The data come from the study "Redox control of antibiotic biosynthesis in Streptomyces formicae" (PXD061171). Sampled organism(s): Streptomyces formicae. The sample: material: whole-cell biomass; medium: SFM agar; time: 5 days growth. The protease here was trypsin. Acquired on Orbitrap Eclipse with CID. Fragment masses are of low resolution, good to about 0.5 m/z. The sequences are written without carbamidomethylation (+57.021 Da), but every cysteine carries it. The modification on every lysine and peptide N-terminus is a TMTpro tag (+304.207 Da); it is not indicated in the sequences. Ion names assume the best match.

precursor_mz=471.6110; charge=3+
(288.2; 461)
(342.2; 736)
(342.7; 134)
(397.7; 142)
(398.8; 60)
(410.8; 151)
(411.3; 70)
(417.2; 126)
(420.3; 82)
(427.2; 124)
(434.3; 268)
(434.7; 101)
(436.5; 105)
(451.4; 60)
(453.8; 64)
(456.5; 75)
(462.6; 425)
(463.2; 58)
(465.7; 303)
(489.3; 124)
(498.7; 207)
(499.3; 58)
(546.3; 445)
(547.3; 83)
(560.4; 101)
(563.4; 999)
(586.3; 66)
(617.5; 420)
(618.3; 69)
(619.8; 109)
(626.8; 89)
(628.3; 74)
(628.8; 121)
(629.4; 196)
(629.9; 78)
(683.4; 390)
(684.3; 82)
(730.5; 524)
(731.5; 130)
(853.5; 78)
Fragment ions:
y2: 288.2
y5^2: 342.2
y3: 417.2
y7^2: 427.2
b6^2: 434.3
y8-H2O^2: 453.8
y8^2: 462.6
precursor-H2O^3: 465.7
b2: 489.3
b7^2: 498.7
y4: 546.3
y4 iso1: 547.3
b3: 560.4
b8^2: 563.4
b4: 617.5
b4 iso1: 618.3
b9^2: 619.8
y5: 683.4
y5 iso1: 684.3
b5: 730.5
b5 iso1: 731.5
y7: 853.5
Ranked matches:
  ALAGLHEELR (99%)
PTMs: only the fixed ones
Molecular formula: C56[13C]7H106N16[15N]2O18
Backbone bonds with an ion: 8 of 9
Source protein: Uncharacterized protein (KY5_2790, A0A291Q8D1)
Location: 635-644
Taxon: Streptomyces formicae
Order taken from the database: A1-L2